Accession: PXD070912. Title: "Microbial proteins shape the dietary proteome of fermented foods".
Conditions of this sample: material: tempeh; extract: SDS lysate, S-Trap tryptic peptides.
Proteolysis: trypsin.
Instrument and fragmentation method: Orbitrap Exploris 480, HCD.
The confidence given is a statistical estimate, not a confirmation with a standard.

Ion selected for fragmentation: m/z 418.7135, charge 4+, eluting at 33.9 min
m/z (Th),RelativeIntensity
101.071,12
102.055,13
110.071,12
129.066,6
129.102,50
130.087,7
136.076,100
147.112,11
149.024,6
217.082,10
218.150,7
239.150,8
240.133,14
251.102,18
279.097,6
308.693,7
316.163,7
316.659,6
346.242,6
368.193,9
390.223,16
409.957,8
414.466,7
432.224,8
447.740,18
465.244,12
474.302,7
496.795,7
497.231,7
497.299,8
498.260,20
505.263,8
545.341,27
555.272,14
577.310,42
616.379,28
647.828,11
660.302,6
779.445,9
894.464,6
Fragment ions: 147.11 is y1, 218.15 is y2, 346.24 is y3, 474.30 is y4, 545.34 is y5, 616.38 is y6, 308.69 is y6^2, 779.45 is y7, 390.22 is y7^2, 894.46 is y8, 447.74 is y8^2, 498.26 is y9^2, 129.10 is y1-H2O, 130.09 is y1-NH3, 239.15 is b2-H2O, 240.13 is b2-NH3, 368.19 is b4-NH3, 497.23 is b5-NH3, 660.30 is b6-NH3, 101.07 is a1, 129.07 is int(AG), 217.08 is int(TD), 251.10 is int(DY-CO), 279.10 is int(DY), 102.06 is Imm-E, 136.08 is Imm-Y
Candidates:
1. QKAGEYTDYAAQKAK, 0.99